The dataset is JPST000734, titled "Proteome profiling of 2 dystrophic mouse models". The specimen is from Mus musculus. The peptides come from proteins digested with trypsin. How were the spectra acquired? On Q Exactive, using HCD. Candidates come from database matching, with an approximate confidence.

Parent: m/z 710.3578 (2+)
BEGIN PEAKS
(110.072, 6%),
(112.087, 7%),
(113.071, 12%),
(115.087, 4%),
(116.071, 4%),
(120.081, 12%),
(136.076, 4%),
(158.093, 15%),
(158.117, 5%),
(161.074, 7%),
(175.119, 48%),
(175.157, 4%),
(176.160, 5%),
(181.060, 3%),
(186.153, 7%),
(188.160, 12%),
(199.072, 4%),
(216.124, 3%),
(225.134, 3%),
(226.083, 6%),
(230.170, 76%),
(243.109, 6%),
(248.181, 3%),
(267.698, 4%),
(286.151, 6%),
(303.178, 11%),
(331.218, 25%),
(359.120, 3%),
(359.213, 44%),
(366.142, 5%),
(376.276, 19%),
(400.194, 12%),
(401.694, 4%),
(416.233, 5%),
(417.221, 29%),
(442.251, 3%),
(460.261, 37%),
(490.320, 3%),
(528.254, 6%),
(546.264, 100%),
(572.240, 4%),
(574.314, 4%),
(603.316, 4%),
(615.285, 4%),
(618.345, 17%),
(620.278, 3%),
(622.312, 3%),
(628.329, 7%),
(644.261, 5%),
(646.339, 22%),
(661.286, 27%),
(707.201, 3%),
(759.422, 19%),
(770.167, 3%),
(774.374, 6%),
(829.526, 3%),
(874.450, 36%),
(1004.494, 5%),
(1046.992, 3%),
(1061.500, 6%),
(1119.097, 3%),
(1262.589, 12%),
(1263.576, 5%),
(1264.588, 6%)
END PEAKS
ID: [TMT6plex]-ETWLN[Deamidated]ENQR - 99%
Mods: a TMT 6/10/11-plex tag on the N-terminus and deamidation on N5
Mass error: +1.2 ppm
Backbone bonds with an ion: 8 of 8
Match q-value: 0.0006
Protein's organism: Mus musculus
Peak identities:
546.264	y4
230.170	whole tag
175.119	y1
359.213	b1
460.261	b2
874.450	b5
417.221	y3
661.286	y5
331.218	a1
646.339	b3
759.422	b4
618.345	a3
158.093	y1-NH3
400.194	y3-NH3
303.178	y2
112.087	immonium R-NH3
628.329	b3-H2O
243.109	internal NQ
774.374	y6
1061.500	y8
528.254	y4-H2O
286.151	y2-NH3
644.261	y5-NH3
359.120	internal N[Deamidated]EN
442.251	b2-H2O